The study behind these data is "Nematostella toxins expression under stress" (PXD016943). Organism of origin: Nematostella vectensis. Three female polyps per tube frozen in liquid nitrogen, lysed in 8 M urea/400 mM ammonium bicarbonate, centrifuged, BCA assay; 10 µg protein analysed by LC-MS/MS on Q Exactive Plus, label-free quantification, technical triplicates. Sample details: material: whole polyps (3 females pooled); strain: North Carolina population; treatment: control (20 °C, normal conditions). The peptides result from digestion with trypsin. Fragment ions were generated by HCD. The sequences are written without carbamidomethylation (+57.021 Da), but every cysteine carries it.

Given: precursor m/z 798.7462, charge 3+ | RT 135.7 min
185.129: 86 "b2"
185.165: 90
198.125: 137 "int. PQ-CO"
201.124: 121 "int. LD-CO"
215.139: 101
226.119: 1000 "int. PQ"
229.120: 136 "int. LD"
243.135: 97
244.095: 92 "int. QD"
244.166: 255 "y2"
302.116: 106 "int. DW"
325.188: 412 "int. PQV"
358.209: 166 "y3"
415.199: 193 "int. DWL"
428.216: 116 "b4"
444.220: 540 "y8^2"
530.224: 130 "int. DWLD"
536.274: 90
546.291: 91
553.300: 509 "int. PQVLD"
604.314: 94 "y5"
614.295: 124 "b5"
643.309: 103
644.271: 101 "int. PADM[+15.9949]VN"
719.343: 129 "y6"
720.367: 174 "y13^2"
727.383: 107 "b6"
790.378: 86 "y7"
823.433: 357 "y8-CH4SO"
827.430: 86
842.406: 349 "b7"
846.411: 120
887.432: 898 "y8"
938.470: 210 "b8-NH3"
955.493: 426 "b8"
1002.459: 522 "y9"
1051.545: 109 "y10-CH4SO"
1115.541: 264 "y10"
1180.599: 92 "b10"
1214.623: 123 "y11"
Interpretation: LAQDWLDIPQVLDPADM[+15.9949]VNPK
Conf.: 99%
Mods: oxidation on M17 | Monoisotopic mass: 2393.1937 Da | Cleavages seen: 15 of 20 | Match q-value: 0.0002 | Protein match: Calponin-homology (CH) domain-containing protein (NEMVEDRAFT_v1g239614, A7RNL3) | Residues: 552-572 | Species: Nematostella vectensis | Order taken from the database: L1-A2, Q3-D4, P9-Q10, M17-V18, P20-K21